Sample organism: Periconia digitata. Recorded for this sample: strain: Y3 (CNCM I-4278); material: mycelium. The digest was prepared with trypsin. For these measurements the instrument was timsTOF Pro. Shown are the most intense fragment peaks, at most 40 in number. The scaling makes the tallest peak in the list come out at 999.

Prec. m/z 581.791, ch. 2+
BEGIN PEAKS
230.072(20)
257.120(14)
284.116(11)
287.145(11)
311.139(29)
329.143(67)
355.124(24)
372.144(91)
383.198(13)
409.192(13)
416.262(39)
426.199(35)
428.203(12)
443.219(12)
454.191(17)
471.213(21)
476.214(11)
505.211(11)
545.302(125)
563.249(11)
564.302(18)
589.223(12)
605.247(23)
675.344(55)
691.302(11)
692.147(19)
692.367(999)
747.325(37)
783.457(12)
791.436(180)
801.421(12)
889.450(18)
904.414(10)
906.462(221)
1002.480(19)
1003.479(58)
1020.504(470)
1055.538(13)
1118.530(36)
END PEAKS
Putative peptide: [Carbamyl]-VNDVFELQR (toss-up)
Matched peaks: y5 (692.367), y8 (1020.504), y7 (906.462), y6 (791.436), y4 (545.302), b3 (372.144), int NDV (329.143), y8-NH3 (1003.479), y5-NH3 (675.344), y3 (416.262), b6 (747.325), b3-NH3 (355.124), b4 (471.213), y8-H2O (1002.480), b4-NH3 (454.191), b2 (257.120), a4 (443.219), int NDVF (476.214)